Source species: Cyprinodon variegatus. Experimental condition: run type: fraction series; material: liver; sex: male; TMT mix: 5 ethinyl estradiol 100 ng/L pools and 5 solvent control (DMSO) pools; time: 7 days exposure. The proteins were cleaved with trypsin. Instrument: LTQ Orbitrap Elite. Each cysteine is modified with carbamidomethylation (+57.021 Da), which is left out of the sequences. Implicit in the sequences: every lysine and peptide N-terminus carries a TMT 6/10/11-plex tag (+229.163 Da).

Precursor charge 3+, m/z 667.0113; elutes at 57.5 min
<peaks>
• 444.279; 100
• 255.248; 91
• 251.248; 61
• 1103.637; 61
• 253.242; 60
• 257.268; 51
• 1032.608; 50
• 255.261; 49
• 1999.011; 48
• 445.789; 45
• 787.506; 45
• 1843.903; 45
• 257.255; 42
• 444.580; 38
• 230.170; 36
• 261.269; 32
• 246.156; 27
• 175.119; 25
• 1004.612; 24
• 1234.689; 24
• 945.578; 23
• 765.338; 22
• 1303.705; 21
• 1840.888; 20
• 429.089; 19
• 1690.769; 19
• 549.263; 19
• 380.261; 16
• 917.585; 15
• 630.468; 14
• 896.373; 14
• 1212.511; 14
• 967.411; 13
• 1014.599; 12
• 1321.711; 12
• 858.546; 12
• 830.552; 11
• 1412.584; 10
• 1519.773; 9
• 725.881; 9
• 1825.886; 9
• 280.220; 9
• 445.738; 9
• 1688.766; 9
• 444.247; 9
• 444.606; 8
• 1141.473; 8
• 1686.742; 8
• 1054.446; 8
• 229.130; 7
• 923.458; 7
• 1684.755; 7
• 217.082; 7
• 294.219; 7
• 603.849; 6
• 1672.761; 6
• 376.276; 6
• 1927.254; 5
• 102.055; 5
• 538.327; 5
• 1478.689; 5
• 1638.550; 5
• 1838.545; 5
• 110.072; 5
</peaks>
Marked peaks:
175.119	y1 +R
246.156	y2 +A
549.263	y5 +SSE
765.338	y7 +SE
896.373	y8 +M
967.411	y9 +A
1054.446	y10 +S
1141.473	y11 +S
1212.511	y12 +A
1412.584	y14 +AE
294.219	b1²⁺ +K
787.506	b3 +AE
858.546	b4 +A
945.578	b5 +S
1032.608	b6 +S
1103.637	b7 +A
1234.689	b8 +M
1321.711	b9 +S
725.881	b10²⁺ +E
229.130	y2-NH3
1014.599	b6-H2O
1303.705	b9-H2O
1519.773	b11-H2O
630.468	a2
830.552	a4
917.585	a5
1004.612	a6
1999.011	p
102.055	imm E
230.170	cleaved tag
Proposed peptides:
#1 KAEASSAMSESSEAR (high, 99%)
Formula: C75[13C]8H141N21[15N]2O31S
Calculated mass: 1998.0094 Da
Precursor error: +1.4 ppm
Backbone bonds with an ion: 11 of 14
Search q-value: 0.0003
Protein: ADP-ribosylation factor GTPase activating protein 2 (A0A3Q2E4Y5)
Protein's organism: Cyprinodon variegatus
Neutral mass: 1998.012 Da